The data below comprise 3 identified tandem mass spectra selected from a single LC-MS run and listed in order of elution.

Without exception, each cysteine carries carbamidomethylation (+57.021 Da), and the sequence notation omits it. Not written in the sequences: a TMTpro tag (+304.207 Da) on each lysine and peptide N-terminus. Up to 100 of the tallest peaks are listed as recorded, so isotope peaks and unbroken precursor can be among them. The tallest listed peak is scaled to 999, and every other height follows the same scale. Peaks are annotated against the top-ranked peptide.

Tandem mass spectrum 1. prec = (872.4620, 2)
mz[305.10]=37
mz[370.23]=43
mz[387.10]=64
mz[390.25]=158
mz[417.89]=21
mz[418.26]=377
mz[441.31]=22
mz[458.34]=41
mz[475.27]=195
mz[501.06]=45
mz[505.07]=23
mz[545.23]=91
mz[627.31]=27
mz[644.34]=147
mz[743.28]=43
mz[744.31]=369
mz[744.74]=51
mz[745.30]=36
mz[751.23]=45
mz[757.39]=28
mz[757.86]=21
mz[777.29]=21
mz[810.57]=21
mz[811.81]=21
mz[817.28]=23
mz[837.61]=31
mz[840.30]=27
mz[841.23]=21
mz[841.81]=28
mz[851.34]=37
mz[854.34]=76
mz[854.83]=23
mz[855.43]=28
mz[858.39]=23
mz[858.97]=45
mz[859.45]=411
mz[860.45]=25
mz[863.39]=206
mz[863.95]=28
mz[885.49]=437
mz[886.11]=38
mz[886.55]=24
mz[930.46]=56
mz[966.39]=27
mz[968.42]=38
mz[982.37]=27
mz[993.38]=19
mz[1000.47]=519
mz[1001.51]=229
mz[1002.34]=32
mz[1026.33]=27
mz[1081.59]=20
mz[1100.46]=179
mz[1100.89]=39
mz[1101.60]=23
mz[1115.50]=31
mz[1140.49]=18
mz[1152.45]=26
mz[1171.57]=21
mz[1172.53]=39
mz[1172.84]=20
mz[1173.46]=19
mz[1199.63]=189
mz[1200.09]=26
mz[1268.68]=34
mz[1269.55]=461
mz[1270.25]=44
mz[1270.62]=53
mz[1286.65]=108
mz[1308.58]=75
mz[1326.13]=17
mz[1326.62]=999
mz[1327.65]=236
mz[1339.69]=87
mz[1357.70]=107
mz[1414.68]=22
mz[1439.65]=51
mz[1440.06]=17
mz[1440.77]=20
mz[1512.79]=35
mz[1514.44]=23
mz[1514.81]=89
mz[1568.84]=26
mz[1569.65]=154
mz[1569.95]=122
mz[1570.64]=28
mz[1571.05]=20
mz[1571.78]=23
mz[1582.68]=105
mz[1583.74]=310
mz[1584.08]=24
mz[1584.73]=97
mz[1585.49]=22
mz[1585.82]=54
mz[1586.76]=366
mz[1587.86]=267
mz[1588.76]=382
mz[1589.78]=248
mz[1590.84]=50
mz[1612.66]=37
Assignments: 1326.62: y14, 1000.47: y10, 1269.55: y13, 885.49: y9, 859.45: b6, 418.26: b1, 744.31: b5, 1327.65: y14 13C, 1001.51: b8, 863.39: prec-H2O++, 475.27: b2, 1199.63: b10, 1100.46: b9, 390.25: a1, 1569.65: b14, 644.34: y6, 1286.65: b11, 1357.70: b12, 545.23: y5, 1339.69: b12-H2O, 1308.58: y14-H2O, 387.10: y3, 930.46: b7, 743.28: y7, 370.23: y3-NH3, 1172.53: y12, 1268.68: b11-H2O, 1002.34: b8 13C, 1115.50: y11, 982.37: y10-H2O, 627.31: y6-NH3, 860.45: b6 13C
Rank 1: LGPGDDAAVVSAPDR (prob. 99%)

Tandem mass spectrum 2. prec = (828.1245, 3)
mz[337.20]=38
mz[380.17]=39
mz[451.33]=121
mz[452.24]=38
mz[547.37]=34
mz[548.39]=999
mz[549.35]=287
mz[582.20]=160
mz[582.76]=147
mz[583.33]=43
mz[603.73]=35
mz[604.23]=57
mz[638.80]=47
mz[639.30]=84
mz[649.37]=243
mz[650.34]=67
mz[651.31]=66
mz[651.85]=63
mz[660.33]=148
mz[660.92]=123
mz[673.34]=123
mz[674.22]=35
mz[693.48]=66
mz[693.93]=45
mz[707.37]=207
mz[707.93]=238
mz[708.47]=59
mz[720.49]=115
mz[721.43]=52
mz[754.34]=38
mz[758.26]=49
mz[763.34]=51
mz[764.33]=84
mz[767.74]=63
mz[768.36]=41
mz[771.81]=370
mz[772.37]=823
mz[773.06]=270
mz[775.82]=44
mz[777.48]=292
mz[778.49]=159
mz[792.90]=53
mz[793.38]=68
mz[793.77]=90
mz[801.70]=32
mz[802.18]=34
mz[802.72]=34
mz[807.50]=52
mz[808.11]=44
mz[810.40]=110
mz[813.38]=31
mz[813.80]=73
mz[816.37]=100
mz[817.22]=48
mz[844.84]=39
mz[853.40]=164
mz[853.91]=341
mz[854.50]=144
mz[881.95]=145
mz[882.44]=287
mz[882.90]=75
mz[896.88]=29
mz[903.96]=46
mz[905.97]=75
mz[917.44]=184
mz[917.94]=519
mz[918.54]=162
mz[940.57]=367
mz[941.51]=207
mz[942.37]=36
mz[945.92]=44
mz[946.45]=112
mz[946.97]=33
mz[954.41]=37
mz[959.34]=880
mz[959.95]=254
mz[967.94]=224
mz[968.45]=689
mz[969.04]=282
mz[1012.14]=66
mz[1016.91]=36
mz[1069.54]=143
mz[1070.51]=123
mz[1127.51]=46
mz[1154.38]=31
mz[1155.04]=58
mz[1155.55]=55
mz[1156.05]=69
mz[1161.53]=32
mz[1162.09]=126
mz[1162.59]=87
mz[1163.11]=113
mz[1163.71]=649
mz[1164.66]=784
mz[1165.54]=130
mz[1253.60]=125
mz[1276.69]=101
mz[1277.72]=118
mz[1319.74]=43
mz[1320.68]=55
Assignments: 548.39: y2, 968.45: b14++, 1163.71: b7, 917.94: b13++, 771.81: b10++, 940.57: y6, 853.91: b11++, 777.48: y5, 882.44: b12++, 549.35: y2 13C, 649.37: y3, 707.37: b9++, 941.51: y6 13C, 778.49: y5 13C, 660.33: y9++, 1069.54: y7, 1070.51: y7 13C, 673.34: b3, 451.33: y1, 720.49: y4, 1276.69: b8, 650.34: y3 13C, 721.43: y4 13C, 1319.74: y9, 337.20: b3++, 452.24: y1 13C, 674.22: b3 13C
Rank 1: RPDVIYDLHEYGATPK (prob. 99%)

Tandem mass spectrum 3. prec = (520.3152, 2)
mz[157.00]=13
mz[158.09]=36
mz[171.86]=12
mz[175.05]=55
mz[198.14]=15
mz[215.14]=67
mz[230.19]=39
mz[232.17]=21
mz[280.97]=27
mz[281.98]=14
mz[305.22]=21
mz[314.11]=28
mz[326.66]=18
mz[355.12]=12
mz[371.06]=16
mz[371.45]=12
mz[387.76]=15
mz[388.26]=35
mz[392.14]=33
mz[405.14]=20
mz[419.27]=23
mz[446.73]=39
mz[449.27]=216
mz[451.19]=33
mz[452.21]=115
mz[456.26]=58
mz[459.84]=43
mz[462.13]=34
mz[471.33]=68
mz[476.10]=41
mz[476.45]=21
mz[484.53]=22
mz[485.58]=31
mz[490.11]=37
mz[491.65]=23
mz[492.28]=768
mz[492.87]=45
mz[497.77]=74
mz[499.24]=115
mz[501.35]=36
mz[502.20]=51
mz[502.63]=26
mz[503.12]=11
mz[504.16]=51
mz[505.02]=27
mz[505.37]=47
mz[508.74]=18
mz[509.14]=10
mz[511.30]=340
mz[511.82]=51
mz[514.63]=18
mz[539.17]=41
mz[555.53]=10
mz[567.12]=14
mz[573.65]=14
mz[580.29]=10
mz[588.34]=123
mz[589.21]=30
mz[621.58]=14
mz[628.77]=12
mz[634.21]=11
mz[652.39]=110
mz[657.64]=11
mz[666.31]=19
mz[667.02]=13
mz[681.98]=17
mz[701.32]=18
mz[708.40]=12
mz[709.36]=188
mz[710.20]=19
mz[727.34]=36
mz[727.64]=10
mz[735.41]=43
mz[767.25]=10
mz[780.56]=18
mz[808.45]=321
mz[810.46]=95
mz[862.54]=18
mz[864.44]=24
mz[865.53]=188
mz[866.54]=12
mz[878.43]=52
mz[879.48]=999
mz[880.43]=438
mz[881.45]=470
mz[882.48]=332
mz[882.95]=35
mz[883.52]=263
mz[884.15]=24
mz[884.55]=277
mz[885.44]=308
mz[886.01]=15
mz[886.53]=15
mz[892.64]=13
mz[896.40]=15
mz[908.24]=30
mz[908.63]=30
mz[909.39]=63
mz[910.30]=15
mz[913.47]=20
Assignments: 808.45: b5, 865.53: b6, 709.36: b4, 588.34: y6, 452.21: b1, 652.39: b3, 215.14: y2-NH3, 175.05: y1, 158.09: y1-NH3, 501.35: y5, 388.26: y4, 589.21: y6 13C, 314.11: y3-NH3, 232.17: y2, 710.20: b4 13C, 866.54: b6 13C
Rank 1: FSLGVGR (prob. 99%)

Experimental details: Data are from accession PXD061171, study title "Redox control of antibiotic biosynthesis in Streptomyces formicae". Organism(s): Streptomyces formicae. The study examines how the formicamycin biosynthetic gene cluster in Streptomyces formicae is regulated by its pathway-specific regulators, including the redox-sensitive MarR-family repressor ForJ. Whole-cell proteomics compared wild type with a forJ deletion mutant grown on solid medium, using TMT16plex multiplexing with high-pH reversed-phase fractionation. Sample conditions: material: whole-cell biomass; medium: SFM agar; time: 5 days growth. Digestion was done with trypsin. Spectra were recorded on Orbitrap Eclipse using CID fragmentation. Low-resolution MS/MS; allow 0.5 m/z on fragment masses.